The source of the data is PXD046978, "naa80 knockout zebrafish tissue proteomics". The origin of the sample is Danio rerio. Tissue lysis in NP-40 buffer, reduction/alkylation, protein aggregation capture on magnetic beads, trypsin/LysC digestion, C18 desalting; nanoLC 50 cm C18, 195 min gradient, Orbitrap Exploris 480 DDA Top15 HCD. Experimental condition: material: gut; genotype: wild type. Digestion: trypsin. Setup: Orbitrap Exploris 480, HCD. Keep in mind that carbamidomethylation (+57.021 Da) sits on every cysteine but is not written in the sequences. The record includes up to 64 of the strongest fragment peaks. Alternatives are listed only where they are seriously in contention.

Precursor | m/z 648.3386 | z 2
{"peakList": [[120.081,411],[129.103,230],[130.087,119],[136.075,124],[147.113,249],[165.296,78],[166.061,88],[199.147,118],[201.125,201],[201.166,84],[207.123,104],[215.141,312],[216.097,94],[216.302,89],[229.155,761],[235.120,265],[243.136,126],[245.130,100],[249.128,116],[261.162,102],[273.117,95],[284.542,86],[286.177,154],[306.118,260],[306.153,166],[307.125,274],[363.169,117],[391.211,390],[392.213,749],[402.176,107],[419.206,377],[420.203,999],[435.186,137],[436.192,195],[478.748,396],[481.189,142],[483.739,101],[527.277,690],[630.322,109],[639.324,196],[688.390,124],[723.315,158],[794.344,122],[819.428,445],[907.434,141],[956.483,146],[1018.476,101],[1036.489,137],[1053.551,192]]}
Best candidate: ELPHMDIEALK
ID confidence: 99%
Alternatives: none in contention
PTMs: none
Chemical formula: C57H94N14O18S
Precursor error: +2.7 ppm
Explained intensity: 34%
Bond coverage: 7 of 10
Labelled peaks: 129.10: y1-18, 130.09: y1-17, 147.11: y1, 215.14: a2, 243.14: b2, 478.75: y8^2, 481.19: int. PHMD, 527.28: y9^2, 639.32: precursor-18^2, 688.39: y6, 723.32: b6, 819.43: y7, 956.48: y8, 1018.48: b9-18, 1036.49: b9, 1053.55: y9